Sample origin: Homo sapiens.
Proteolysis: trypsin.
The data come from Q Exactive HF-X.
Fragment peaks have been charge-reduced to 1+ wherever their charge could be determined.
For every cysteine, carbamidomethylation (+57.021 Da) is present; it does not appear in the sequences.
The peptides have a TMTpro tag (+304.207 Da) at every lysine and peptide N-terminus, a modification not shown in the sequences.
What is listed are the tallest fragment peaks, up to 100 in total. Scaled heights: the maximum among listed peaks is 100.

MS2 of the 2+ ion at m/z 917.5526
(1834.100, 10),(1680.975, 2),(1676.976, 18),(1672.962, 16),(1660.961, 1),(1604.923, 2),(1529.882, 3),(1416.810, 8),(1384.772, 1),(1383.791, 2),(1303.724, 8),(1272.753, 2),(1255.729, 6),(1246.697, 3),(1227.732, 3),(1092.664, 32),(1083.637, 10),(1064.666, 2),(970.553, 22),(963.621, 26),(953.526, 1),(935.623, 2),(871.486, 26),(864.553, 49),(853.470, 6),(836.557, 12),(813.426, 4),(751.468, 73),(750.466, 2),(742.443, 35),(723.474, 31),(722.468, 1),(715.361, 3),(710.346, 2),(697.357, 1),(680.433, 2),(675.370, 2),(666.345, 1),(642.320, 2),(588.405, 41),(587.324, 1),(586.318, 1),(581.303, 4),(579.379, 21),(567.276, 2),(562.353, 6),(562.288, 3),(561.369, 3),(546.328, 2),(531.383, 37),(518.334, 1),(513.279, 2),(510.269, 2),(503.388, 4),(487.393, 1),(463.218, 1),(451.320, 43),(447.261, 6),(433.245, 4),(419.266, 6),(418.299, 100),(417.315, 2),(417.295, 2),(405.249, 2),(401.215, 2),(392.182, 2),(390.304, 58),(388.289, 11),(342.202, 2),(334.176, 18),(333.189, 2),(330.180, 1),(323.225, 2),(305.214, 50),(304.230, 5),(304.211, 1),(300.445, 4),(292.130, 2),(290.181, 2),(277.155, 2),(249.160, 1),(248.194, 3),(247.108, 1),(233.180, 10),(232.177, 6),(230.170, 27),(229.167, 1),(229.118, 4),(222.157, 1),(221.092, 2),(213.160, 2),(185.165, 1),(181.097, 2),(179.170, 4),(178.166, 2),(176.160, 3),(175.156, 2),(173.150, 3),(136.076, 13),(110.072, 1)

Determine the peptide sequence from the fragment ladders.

At charge 2+, a precursor m/z of 917.5526 gives a neutral mass of 1833.091 Da.

Start at 19.018 (water plus a proton) and follow the y series from the C-terminus:
y1 451.320: +432.302 = K(+304.21)
y2 579.379: +128.059 = Q
y3 742.443: +163.064 = Y
y4 871.486: +129.043 = E
y5 970.553: +99.067 = V
y6 1083.637: +113.084 = L/I
y7 1246.697: +163.060 = Y
y8 1303.724: +57.027 = G
y9 1416.810: +113.086 = L/I
Final y -> MH+: 417.29 = L/I with the terminal +304.21

From the N-terminus, the b series, with one proton (1.007) as its origin:
b1 418.299: +417.292 = L/I with the terminal +304.21
b2 531.383: +113.084 = L/I
b3 588.405: +57.022 = G
b4 751.468: +163.063 = Y
b5 864.553: +113.085 = L/I
b6 963.621: +99.068 = V
b7 1092.664: +129.043 = E
b8 1255.729: +163.065 = Y
b9 1383.791: +128.062 = Q
Final b -> MH+ less water: 432.30 = K(+304.21)

The peptide matched here is ILGYIVEYQK; its mass is calculated as 1833.090 Da. These steps cannot tell L from I.

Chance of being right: 99%
Peaks accounted for:
136.076  Imm-Y
185.165  IV-CO internal
213.160  IV internal
221.092  GY internal
229.118  VE internal
249.160  YI-CO internal
277.155  YI internal
292.130  YQ internal
305.214  tag ion
334.176  LGY internal
342.202  IVE internal
390.304  a1
392.182  VEY internal
418.299  b1
433.245  GYIV internal
447.261  LGYI internal
451.320  y1
503.388  a2
531.383  b2
561.369  y2-H2O
562.353  y2-NH3
579.379  y2
588.405  b3
723.474  a4
742.443  y3
751.468  b4
836.557  a5
853.470  y4-H2O
864.553  b5
871.486  y4
935.623  a6
953.526  y5-NH3
963.621  b6
970.553  y5
1064.666  a7
1083.637  y6
1092.664  b7
1227.732  a8
1246.697  y7
1255.729  b8
1303.724  y8
1383.791  b9
1416.810  y9
1834.100  precursor